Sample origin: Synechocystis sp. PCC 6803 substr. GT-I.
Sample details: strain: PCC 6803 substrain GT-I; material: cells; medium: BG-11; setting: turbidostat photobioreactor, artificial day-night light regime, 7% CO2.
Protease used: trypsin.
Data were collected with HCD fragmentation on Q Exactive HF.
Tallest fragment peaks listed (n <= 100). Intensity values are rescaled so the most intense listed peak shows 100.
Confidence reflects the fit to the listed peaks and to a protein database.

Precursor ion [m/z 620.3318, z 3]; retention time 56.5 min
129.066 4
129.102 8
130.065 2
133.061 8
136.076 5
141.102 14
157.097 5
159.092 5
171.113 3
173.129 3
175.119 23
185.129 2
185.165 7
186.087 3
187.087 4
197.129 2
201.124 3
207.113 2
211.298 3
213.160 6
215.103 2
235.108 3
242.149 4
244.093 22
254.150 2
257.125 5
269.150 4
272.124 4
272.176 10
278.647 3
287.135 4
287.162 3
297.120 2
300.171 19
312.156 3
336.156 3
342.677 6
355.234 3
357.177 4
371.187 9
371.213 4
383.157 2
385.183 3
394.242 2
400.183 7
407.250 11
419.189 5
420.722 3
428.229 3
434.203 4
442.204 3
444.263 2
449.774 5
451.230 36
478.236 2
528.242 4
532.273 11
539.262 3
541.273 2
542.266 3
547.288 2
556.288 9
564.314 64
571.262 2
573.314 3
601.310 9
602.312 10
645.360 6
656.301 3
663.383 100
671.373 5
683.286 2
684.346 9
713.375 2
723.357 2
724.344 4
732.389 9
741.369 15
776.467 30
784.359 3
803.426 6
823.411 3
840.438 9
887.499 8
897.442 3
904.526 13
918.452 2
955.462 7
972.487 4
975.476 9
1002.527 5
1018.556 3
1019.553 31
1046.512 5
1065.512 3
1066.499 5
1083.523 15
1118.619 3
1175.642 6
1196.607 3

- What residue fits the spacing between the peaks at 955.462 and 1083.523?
  gap=128.061; residue=glutamine (Q); residue mass=128.059

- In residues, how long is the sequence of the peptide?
  16 residues long.

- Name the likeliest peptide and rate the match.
  IWAGQQGVDQIVLFER
Conf.: 99%

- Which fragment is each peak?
  129.066: AG internal, 129.102: GV-28 internal, 157.097: GV internal, 159.092: immonium W, 175.119: y1, 185.165: IV-28 internal, 186.087: GQ internal, 213.160: IV internal, 215.103: VD internal, 242.149: QI internal, 244.093: DQ internal, 257.125: QQ internal, 272.124: GVD internal, 272.176: a2, 287.135: y2-17, 300.171: b2, 357.177: DQI internal, 385.183: AGQQ internal, 400.183: QGVD internal, 428.229: b4, 434.203: y3-17, 451.230: y3, 539.262: b5-17, 547.288: y4-17, 556.288: b5, 564.314: y4, 663.383: y5, 684.346: b6, 713.375: a7, 723.357: b7-18, 724.344: b7-17, 741.369: b7, 776.467: y6, 823.411: b8-17, 840.438: b8, 887.499: y7-17, 904.526: y7, 955.462: b9, 1002.527: y8-17, 1019.553: y8, 1065.512: b10-18, 1066.499: b10-17, 1083.523: b10, 1118.619: y9, 1175.642: y10, 1196.607: b11

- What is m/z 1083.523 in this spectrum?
  m/z 1083.523 is labelled b10, which refers to the first 10 residues (IWAGQQGVDQ), charge 1+.

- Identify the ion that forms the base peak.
  The ion y5 accounts for m/z 663.383: the last 5 residues (VLFER), charge 1+.

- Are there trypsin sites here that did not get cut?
  Zero missed sites.

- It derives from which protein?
  Virginiamycin B lyase (sll0173, Q55557), residues 335 to 350.